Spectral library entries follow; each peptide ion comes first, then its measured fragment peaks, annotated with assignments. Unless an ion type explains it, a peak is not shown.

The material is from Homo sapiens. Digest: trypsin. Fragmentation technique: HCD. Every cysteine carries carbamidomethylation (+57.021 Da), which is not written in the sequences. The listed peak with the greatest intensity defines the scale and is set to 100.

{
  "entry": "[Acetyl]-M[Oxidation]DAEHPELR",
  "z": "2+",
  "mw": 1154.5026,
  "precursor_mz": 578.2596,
  "mz_array": [514.298, 651.356, 546.259, 780.403, 110.071, 288.202, 966.465, 851.431, 569.251, 175.119, 287.069, 326.180, 642.216, 305.079, 376.119, 505.163, 241.081, 426.225, 483.735, 187.071, 348.121, 159.075, 338.145, 358.107],
  "intensity_array": [100, 46, 37, 28, 26, 25, 24, 22, 20, 18, 18, 17, 13, 12, 12, 11, 10, 9, 8, 7, 7, 4, 4, 4],
  "label": ["y4+", "y5+", "precursor-CH4SO++", "y6+", "immonium H", "y2+", "y8+", "y7+", "precursor-H2O++", "y1+", "b2-H2O+", "y5++", "b5+", "b2+", "b3+", "b4+", "b2-CH4SO+", "y7++", "y8++", "DA internal", "a3+", "DA-CO internal", "AEH internal", "b3-H2O+"]
}
Conf.: confident, 99%